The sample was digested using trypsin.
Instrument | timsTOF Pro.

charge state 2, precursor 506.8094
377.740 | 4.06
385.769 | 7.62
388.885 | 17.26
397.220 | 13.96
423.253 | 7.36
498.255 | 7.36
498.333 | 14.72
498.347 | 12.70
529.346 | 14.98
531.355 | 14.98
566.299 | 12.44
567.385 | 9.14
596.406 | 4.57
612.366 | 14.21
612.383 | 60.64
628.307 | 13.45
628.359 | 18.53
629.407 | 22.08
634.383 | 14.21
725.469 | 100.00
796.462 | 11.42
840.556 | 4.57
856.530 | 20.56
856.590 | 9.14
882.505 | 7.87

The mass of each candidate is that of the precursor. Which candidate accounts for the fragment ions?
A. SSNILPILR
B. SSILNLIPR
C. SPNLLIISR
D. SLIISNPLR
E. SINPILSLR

Candidate B.

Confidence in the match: 0.99
Peak labels: 498.255: b5-NH3 | 498.347: y4 | 612.383: y5 | 628.359: b6 | 725.469: y6